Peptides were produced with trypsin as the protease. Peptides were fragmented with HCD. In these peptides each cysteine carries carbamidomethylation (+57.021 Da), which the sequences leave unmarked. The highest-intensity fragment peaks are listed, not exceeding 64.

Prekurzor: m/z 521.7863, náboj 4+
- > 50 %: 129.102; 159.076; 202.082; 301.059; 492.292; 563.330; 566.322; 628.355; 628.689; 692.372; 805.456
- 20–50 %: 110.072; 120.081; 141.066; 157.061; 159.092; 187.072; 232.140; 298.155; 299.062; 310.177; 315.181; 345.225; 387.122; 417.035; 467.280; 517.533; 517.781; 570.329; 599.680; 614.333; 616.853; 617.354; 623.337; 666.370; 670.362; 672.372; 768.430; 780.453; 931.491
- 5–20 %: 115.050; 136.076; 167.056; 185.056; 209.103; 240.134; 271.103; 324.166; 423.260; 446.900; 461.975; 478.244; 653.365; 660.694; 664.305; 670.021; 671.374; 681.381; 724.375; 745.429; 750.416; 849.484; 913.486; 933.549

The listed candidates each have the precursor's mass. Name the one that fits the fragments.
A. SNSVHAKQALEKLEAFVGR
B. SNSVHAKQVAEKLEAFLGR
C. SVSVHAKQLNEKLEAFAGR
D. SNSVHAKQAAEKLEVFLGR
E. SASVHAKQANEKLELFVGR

B

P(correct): 99%
Assignments: y2 = 232.140, y3 = 345.225, y4 = 492.292, y5 = 563.330, y6 = 692.372, y7 = 805.456, y8 = 933.549, y8(2+) = 467.280, y11(2+) = 616.853, y14(2+) = 780.453, y15(3+) = 566.322, y17(3+) = 628.355, y18(3+) = 666.370, b2 = 202.082, b7 = 724.375, y12-17(2+) = 672.372, b2-17 = 185.056, b3-18 = 271.103, parent-17(4+) = 517.533, internal HA = 209.103, internal SVH = 324.166, imm(H) = 110.072, imm(F) = 120.081, parent-17(4+) 13C = 517.781, y11(2+) 13C = 617.354, y17(3+) 13C = 628.689